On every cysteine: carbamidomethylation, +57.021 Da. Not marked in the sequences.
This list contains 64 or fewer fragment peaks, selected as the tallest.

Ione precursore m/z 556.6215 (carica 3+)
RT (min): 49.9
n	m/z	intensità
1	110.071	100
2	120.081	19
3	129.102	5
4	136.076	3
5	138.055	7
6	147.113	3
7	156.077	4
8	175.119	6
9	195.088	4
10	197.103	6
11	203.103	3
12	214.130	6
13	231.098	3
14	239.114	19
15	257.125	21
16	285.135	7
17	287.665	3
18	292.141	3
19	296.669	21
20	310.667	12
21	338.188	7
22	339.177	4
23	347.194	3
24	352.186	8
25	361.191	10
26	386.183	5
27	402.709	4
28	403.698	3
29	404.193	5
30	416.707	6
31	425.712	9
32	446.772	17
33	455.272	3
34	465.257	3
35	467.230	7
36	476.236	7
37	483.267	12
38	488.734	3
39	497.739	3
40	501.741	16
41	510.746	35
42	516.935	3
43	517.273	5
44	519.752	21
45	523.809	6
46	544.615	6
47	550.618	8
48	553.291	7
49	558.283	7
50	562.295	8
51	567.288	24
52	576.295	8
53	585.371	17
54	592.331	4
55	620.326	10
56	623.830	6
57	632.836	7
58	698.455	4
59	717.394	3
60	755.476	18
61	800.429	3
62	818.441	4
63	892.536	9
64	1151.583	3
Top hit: GRPATHTETSILFHT
Estimated probability: 99%
Alternative assignments: none
Molecular formula: C73H114N22O23
Calculated mass: 1666.8427 Da
Intensity explained: 67%
Bonds covered: 10 of 14
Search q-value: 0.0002
Observed mass: 1666.843 Da
Labelled peaks:
H immonium: 110.071
F immonium: 120.081
b_2-NH3: 197.103
internal-TE-CO: 203.103
b_2: 214.130
internal-TE: 231.098
y_2-H2O: 239.114
y_2: 257.125
internal-FH: 285.135
b_6 2+: 310.667
b_7-H2O 2+: 352.186
b_7 2+: 361.191
y_3-H2O: 386.183
y_3: 404.193
b_8-H2O 2+: 416.707
b_8 2+: 425.712
a_5: 455.272
b_5-H2O: 465.257
b_9-H2O 2+: 467.230
b_9 2+: 476.236
b_5: 483.267
b_10-H2O 2+: 510.746
y_4: 517.273
b_10 2+: 519.752
parent-H2O 3+: 550.618
b_11-H2O 2+: 567.288
b_11 2+: 576.295
a_6: 592.331
b_6: 620.326
b_12-H2O 2+: 623.830
b_12 2+: 632.836
y_6: 717.394
y_7-H2O: 800.429
y_7: 818.441
b_11: 1151.583

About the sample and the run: Proteolytic enzyme: trypsin. The measurements used Orbitrap Exploris 480 as the mass spectrometer and HCD for fragmentation.